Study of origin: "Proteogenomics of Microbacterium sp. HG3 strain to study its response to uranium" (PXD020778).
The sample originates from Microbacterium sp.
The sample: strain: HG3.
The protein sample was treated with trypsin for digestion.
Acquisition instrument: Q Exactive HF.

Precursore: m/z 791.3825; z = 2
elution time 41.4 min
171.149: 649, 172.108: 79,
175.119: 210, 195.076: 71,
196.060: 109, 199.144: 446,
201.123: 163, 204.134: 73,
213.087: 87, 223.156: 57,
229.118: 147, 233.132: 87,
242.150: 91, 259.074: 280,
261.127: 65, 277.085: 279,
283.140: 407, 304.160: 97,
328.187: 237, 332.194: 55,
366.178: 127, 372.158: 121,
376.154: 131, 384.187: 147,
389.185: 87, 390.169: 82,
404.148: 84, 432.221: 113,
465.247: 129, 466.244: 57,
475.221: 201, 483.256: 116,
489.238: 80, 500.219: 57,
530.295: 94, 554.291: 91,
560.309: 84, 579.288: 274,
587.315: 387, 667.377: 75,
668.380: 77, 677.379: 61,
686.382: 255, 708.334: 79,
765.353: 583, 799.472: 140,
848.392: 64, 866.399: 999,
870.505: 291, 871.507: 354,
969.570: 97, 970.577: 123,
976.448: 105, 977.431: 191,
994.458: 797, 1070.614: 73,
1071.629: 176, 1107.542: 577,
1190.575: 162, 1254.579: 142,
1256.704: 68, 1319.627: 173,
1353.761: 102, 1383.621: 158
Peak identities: y1 (175.119) | y2 (304.160) | y3 (432.221) | y4 (579.288) | y5 (708.334) | y6 (765.353) | y7 (866.399) | y8 (994.458) | y9 (1107.542) | y10 (1254.579) | y11 (1383.621) | b2 (199.144) | b3 (328.187) | b4 (475.221) | y7-H2O (848.392) | y8-H2O (976.448) | y8-NH3 (977.431) | y10-CH4SO (1190.575) | y11-CH4SO (1319.627) | a2 (171.149) | M[Oxidation]L-CO internal (233.132) | LQ internal (242.150) | EM[Oxidation]-H2O internal (259.074) | M[Oxidation]L internal (261.127) | EM[Oxidation] internal (277.085) | EM[Oxidation]L-H2O internal (372.158) | VEM[Oxidation] internal (376.154) | M[Oxidation]LQ internal (389.185) | EM[Oxidation]L internal (390.169) | VEM[Oxidation]L internal (489.238)
Call: VVEM[Oxidation]LQTGEFQER
How sure: firm
Calculated mass: 1580.7505 Da
Error: -0.0 ppm
Explained intensity: 63%
Backbone bonds with an ion: 11 of 12
Neutral mass: 1580.750 Da
Residues whose order the peaks leave open: none
Further peaks fit a co-eluting peptide: VEPGQTVAIVGPTGAGK, charge 2, m/z 790.94; its peaks: y2 (204.134) | b2 (229.118) | y4 (332.194) | y6 (530.295) | y7 (587.315) | y8 (686.382) | y9 (799.472) | y10 (870.505) | y11 (969.570) | y12 (1070.614)